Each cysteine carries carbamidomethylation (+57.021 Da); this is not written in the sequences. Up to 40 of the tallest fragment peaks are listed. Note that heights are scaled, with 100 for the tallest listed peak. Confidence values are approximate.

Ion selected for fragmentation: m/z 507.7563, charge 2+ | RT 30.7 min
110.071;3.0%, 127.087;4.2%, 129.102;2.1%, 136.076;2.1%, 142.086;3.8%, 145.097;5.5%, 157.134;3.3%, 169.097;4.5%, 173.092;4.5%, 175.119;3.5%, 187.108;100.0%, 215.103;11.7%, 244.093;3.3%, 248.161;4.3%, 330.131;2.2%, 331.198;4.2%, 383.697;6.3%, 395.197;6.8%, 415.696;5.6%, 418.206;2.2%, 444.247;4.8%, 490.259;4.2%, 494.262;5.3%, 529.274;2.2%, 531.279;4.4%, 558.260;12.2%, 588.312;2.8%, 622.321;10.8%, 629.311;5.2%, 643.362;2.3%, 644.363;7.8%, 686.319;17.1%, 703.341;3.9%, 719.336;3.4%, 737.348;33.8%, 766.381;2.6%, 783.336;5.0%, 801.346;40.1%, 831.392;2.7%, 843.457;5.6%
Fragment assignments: 110.071 imm. H, 157.134 a2, 175.119 y1, 383.697 y6-CH4SO++, 415.696 y6++, 766.381 y6-CH4SO
Assignment: ALHEM(+15.99)LER
P(correct): 90%
Elemental formula: C42H71N13O14S
Calculated monoisotopic mass: 1013.4964 Da
Error: +1.6 ppm
Precursor neutral mass: 1013.498 Da
Stretches of unproven order: A1-L2, H3-E7
Probable second peptide in the scan: DVDGAYM(+15.99)TK (2+), giving 215.103 b2, 248.161 y2, 330.131 b3, 395.197 y3, 558.260 y4, 686.319 y6, 801.346 y7

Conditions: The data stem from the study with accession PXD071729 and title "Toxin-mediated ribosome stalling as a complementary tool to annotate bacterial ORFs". The analysed material came from Mycobacterium tuberculosis H37Rv. Enzymatic digestion was performed using trypsin. Data acquired on Orbitrap Eclipse.